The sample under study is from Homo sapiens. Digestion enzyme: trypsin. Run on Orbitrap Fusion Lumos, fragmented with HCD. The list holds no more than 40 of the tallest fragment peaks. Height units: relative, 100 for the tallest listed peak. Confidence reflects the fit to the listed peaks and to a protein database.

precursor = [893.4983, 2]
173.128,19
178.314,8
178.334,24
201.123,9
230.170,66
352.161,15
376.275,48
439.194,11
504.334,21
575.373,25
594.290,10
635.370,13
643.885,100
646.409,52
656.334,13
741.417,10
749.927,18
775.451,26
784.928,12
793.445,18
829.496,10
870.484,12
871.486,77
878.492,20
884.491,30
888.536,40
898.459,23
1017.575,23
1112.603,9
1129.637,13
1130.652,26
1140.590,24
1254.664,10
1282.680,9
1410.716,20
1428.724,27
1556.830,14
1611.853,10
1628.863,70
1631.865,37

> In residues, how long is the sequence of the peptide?
14 residues.

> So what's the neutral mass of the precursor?
Applying (m/z − 1.00728) × 2 yields 1784.982 Da.

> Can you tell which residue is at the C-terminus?
The residue is lysine (K).

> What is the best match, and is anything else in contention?
1) TVSPDRLELEAAQK(+229.16) (prob. 0.99)

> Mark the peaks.
643.89: y9++
230.17: cleaved tag
646.41: y4
376.28: y1
888.54: y6
884.49: precursor-H2O++
1130.65: y8
775.45: y5
575.37: y3
1140.59: b10
898.46: b8
1017.58: y7
504.33: y2
1410.72: b13
173.13: a2
749.93: y11++
793.45: y12++
656.33: b6
635.37: y9-NH3++
784.93: y12-NH3++
741.42: y11-NH3++
1254.66: a12
1282.68: b12
201.12: b2

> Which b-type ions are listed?
b2, b6, b8, b10, b12 and b13.

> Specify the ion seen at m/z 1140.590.
m/z 1140.590 is assigned as b10, that is, the first 10 residues (TVSPDRLELE), charge 1+.